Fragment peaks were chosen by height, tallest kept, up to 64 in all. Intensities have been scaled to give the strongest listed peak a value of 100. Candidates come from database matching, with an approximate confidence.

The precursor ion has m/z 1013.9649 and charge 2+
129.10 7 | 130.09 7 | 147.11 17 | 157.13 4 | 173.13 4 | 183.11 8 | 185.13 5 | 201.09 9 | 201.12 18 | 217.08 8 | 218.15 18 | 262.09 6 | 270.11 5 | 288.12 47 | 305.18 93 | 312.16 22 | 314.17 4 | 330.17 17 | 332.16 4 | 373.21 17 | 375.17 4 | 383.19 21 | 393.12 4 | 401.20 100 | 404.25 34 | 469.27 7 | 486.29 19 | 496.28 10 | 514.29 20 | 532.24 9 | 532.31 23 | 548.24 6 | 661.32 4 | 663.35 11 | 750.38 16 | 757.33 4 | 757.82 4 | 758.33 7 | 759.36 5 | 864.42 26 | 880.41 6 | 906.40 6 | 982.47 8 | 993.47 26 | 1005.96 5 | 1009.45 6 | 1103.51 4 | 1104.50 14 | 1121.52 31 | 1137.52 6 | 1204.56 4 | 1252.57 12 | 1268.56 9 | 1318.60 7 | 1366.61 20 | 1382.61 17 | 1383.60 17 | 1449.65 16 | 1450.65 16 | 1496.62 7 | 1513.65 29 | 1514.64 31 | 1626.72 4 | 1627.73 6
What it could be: {"ISEAIM(ox)NMQENSMQVSAK": "probable"}
Molecular formula: C81H139N23O31S3
Calculated mass: 2025.9169 Da
Explained intensity: 88%
Order taken from the database: I1-S2
Fragment ions: y1-H2O = 129.10, y1-NH3 = 130.09, y1 = 147.11, internal-AI-CO = 157.13, a2 = 173.13, b2-H2O = 183.11, internal-AI = 185.13, internal-EA = 201.09, b2 = 201.12, internal-SE = 217.08, y2 = 218.15, internal-M(ox)N = 262.09, internal-SEA-H2O = 270.11, internal-SEA = 288.12, y3 = 305.18, b3-H2O = 312.16, internal-EAI = 314.17, b3 = 330.17, internal-AIM(ox) = 332.16, a4 = 373.21, internal-IM(ox)N = 375.17, b4-H2O = 383.19, internal-M(ox)NM = 393.12, b4 = 401.20, y4 = 404.25, a5 = 486.29, b5-H2O = 496.28, b5 = 514.29, y5 = 532.31, b6 = 661.32, y6 = 663.35, y7 = 750.38, b7-NH3 = 758.33, y8 = 864.42, b8 = 906.40, y9 = 993.47, y10-H2O = 1103.51, y10-NH3 = 1104.50, y10 = 1121.52, y11 = 1252.57, y12 = 1366.61, y13-CH4SO = 1449.65, y13-CH4SO iso1 = 1450.65, y13-NH3 = 1496.62, y13 = 1513.65, y13 iso1 = 1514.64, y14 = 1626.72, y14 iso1 = 1627.73

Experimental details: Biological source: Homo sapiens. Protein digestion was performed with trypsin. Fragmentation was carried out by HCD.